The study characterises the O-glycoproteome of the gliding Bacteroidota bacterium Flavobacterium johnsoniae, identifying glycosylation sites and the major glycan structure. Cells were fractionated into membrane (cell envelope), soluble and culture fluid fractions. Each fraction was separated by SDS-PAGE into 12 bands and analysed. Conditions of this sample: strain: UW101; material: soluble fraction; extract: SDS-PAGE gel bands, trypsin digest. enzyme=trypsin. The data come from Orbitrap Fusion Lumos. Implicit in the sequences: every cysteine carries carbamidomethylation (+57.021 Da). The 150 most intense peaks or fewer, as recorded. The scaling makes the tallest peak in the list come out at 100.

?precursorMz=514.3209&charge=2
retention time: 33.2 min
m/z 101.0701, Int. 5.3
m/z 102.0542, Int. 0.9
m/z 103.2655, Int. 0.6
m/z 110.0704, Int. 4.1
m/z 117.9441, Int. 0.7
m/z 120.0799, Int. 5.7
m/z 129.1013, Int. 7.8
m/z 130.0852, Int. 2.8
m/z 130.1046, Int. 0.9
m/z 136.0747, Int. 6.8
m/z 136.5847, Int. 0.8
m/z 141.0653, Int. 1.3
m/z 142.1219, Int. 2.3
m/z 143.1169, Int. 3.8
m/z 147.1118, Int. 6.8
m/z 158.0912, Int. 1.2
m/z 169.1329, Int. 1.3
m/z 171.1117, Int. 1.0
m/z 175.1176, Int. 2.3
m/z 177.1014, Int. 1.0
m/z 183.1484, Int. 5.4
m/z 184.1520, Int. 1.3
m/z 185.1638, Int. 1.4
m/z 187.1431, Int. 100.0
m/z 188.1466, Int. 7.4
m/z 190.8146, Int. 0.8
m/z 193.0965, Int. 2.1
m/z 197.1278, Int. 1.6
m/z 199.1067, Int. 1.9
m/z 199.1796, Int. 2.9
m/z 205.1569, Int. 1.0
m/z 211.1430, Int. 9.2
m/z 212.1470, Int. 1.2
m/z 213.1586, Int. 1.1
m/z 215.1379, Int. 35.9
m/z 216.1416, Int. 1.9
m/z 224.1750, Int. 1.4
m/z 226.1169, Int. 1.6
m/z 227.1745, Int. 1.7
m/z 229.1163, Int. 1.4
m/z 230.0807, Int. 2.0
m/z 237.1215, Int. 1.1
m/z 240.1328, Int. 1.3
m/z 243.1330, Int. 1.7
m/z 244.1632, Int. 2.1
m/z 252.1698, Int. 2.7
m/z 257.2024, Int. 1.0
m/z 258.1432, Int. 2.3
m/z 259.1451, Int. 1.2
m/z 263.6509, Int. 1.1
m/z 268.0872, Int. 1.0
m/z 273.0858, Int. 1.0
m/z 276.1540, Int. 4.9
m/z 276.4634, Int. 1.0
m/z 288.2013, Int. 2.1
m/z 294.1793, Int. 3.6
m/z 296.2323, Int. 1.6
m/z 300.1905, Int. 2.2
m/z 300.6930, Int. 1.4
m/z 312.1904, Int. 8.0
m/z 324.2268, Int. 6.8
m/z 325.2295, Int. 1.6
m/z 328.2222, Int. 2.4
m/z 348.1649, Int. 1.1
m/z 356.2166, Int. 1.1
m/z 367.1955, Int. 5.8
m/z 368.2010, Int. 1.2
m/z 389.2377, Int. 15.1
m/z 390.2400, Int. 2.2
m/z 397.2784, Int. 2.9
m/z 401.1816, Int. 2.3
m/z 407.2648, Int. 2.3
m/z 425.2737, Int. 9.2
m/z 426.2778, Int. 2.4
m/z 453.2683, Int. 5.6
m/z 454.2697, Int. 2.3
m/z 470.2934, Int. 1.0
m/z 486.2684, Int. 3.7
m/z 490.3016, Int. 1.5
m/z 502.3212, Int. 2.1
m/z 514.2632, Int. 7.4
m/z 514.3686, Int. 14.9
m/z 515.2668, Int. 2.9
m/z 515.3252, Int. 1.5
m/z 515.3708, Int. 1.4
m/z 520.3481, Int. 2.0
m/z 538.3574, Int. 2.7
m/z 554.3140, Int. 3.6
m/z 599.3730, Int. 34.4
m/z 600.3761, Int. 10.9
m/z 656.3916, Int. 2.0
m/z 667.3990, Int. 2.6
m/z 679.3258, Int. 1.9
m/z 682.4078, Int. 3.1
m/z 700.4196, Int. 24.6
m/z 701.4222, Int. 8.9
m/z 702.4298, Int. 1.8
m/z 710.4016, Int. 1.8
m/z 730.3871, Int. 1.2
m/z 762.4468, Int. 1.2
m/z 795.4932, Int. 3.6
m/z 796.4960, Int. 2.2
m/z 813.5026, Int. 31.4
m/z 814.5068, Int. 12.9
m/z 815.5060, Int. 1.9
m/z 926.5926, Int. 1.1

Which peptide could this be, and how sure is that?
TLITPIIEK 99%

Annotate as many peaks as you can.
102.05 immonium E, 129.10 y1-H2O, 130.09 y1-NH3, 130.10 y1-H2O iso1, 147.11 y1, 171.11 internal TP-CO, 183.15 internal PI-CO, 184.15 internal PI-CO iso1, 187.14 a2, 188.15 a2 iso1, 197.13 b2-H2O, 199.11 internal TP, 199.18 internal LI-CO, 211.14 internal PI, 212.15 internal PI iso1, 215.14 b2, 216.14 b2 iso1, 227.17 internal LI, 243.13 internal IE, 258.14 y2-H2O, 276.15 y2, 294.18 internal ITP-H2O, 300.19 y5^2, 300.69 y5^2 iso1, 312.19 internal ITP, 324.23 internal PII, 325.23 internal PII iso1, 328.22 b3, 356.22 internal IIE, 389.24 y3, 390.24 y3 iso1, 425.27 internal LITP, 426.28 internal LITP iso1, 453.27 internal PIIE, 454.27 internal PIIE iso1, 502.32 y4, 599.37 y5, 600.38 y5 iso1, 682.41 y6-H2O, 700.42 y6, 701.42 y6 iso1, 702.43 y6 iso2, 795.49 y7-H2O, 796.50 y7-H2O iso1, 813.50 y7, 814.51 y7 iso1, 815.51 y7 iso2, 926.59 y8